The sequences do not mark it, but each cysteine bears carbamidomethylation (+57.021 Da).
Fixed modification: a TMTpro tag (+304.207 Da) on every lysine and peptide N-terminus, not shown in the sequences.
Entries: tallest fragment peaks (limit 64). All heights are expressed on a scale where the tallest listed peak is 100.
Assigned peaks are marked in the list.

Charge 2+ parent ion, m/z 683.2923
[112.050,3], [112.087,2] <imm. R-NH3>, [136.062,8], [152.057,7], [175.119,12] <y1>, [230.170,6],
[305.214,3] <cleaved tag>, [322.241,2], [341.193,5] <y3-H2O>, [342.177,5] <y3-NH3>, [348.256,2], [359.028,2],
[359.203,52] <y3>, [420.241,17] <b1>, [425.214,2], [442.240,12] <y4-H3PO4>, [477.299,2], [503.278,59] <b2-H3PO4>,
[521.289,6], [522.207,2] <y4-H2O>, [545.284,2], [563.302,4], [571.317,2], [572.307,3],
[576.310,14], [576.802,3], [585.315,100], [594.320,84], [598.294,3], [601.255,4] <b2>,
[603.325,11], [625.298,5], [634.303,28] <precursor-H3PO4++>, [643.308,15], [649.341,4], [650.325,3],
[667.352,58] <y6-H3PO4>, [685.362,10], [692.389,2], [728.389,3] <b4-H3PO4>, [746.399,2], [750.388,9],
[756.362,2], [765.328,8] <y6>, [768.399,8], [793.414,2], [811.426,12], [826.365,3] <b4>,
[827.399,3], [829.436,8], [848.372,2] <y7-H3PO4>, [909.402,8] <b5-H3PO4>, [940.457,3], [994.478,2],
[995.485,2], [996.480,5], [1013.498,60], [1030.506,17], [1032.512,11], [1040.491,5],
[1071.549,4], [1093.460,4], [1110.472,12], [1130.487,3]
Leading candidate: DT[+79.9663]PQT[+79.9663]PSR 98%
Formula: C44[13C]7H87N13[15N]2O24P2
Monoisotopic mass: 1364.5699 Da
Explained intensity: 37%
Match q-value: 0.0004
Order taken from the database: P3-Q4, P6-S7

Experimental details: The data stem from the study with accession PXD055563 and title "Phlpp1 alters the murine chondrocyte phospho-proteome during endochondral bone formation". Species of origin: Mus musculus. Conditions of this sample: material: chondrocytes; extract: phosphopeptide enriched (Fe-NTA); fraction: 07. Digestion: trypsin. Instrument | Orbitrap Fusion Lumos.